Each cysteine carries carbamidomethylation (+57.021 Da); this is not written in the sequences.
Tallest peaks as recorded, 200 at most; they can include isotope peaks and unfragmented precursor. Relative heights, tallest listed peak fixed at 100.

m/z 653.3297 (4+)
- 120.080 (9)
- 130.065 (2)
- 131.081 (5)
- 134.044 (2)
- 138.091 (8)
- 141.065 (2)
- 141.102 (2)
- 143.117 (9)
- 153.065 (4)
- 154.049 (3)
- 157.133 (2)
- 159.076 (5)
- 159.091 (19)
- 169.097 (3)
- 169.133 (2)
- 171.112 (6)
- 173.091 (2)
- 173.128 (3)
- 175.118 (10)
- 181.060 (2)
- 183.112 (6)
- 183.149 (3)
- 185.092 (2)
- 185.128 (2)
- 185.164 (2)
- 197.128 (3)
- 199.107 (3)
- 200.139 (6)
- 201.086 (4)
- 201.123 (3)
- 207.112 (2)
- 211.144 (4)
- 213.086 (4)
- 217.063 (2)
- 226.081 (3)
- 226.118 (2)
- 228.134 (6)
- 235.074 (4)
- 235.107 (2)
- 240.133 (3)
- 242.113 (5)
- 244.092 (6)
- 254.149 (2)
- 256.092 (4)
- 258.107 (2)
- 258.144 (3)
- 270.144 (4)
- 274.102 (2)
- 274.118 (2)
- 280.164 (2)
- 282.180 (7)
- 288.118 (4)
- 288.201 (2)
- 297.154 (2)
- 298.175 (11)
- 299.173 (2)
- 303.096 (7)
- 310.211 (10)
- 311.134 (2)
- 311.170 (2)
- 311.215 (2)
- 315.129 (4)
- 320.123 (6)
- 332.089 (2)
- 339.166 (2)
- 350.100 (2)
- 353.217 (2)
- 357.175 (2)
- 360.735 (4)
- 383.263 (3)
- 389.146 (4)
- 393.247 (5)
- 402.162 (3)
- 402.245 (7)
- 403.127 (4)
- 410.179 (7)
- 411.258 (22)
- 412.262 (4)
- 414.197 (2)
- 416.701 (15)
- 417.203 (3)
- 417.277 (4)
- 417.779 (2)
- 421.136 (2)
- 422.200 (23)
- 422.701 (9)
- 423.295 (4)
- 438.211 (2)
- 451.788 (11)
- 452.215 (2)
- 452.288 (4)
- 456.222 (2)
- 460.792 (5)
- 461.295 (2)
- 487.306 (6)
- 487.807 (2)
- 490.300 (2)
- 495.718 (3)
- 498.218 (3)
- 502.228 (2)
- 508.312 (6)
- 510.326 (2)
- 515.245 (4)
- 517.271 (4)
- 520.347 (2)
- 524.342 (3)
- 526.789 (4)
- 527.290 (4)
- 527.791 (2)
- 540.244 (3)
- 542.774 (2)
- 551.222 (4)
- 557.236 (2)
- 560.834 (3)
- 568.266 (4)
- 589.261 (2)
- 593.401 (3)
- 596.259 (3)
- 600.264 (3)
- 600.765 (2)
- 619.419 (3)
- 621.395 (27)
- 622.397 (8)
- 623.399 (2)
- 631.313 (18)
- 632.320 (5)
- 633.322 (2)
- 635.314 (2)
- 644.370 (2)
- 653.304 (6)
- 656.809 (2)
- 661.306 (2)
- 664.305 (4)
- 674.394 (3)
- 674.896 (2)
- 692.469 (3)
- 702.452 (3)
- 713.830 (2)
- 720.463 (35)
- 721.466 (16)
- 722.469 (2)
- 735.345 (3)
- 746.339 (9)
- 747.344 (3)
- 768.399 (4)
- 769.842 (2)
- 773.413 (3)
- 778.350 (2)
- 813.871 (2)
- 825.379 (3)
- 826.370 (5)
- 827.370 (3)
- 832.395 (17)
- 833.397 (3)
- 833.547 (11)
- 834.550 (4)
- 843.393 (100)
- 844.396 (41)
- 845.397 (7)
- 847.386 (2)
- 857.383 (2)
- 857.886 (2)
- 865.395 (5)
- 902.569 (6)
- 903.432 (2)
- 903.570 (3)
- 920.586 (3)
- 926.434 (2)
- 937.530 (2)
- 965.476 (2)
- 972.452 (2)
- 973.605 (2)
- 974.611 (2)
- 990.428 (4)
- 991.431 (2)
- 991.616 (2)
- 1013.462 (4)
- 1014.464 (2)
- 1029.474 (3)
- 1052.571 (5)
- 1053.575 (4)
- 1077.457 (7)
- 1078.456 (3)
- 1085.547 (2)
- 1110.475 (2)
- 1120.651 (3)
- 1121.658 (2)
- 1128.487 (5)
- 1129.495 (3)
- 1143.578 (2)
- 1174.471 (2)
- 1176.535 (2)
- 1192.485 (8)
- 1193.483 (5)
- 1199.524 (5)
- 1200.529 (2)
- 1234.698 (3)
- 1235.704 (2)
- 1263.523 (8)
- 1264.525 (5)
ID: TPVLPIVLSAENLADSM(+15.99)PDNDNIR
Probability correct: 99%
Alternatives: none close
Mods: oxidation on M17 | Chemical formula: C111H184N30O40S | Precursor mass error: -4.2 ppm | Cleavages seen: 22 of 23 | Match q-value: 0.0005 | Protein's organism: Nitrososphaera viennensis | Observed mass: 2609.290 Da
Identified fragments: int. SA-CO (131.081) | int. SA-H2O (141.065) | int. LA-CO (157.133) | int. SA (159.076) | int. PV-CO (169.133) | a2 (171.112) | int. AE-CO (173.091) | int. LS-CO (173.128) | y1 (175.118) | int. LS-H2O (183.112) | int. LP-CO (183.149) | int. PD-CO (185.092) | int. LA (185.128) | int. PV (197.128) | b2 (199.107) | int. NL-CO (200.139) | int. AE (201.086) | int. LS (201.123) | int. LP (211.144) | int. PD (213.086) | int. SM(+15.99)-H2O (217.063) | int. EN-H2O (226.081) | int. NL (228.134) | int. SM(+15.99) (235.074) | int. EN (244.092) | int. ADS-H2O (256.092) | int. ADS (274.102) | b3-H2O (280.164) | int. SAE (288.118) | y2 (288.201) | b3 (298.175) | int. NLA (299.173) | int. PVL (310.211) | int. PVL 13C (311.215) | int. AEN (315.129) | int. DSM(+15.99)-H2O (332.089) | int. ENL-H2O (339.166) | int. DSM(+15.99) (350.100) | int. ENL (357.175) | a4 (383.263) | b4-H2O (393.247) | int. SAEN (402.162) | y3 (402.245) | b4 (411.258) | b4 13C (412.262) | int. NLAD (414.197) | int. ADSM(+15.99) (421.136) | y7 2+ (422.200) | y7 2+ 13C (422.701) | int. VLPI (423.295) | b5-H2O (490.300) | y8 2+ (495.718) | b5 (508.312) | int. PIVLS (510.326) | y4 (517.271) | int. PVLPI (520.347) | a6 (593.401) | int. PVLPIV (619.419) | b6 (621.395) | b6 13C (622.397) | b6 13C2 (623.399) | y5 (631.313) | y5 13C (632.320) | y5 13C2 (633.322) | a7 (692.469) | b7-H2O (702.452) | b7 (720.463) | b7 13C (721.466) | b7 13C2 (722.469) | y6 (746.339) | y6 13C (747.344) | y7-H2O (825.379) | y7-NH3 (826.370) | y7-NH3 13C (827.370) | b8 (833.547) | b8 13C (834.550) | y7 (843.393) | y7 13C (844.396) | y7 13C2 (845.397) | b9-H2O (902.569) | b9-H2O 13C (903.570) | b9 (920.586) | y8-CH4SO (926.434) | b10-H2O (973.605) | b10-H2O 13C (974.611) | y8 (990.428) | y8 13C (991.431) | b10 (991.616) | y9-CH4SO (1013.462) | y9-CH4SO 13C (1014.464) | y9 (1077.457) | y9 13C (1078.456) | b11 (1120.651) | b11 13C (1121.658) | y10-CH4SO (1128.487) | y10-CH4SO 13C (1129.495) | y10-H2O (1174.471) | y10 (1192.485) | y10 13C (1193.483) | y11-CH4SO (1199.524) | y11-CH4SO 13C (1200.529) | b12 (1234.698) | b12 13C (1235.704) | y11 (1263.523) | y11 13C (1264.525)

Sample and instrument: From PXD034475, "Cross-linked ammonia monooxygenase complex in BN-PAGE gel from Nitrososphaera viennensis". The sample was obtained from Nitrososphaera viennensis EN76. The proteins had been digested by trypsin. For these measurements the instrument was Q Exactive HF and fragmentation was done by HCD.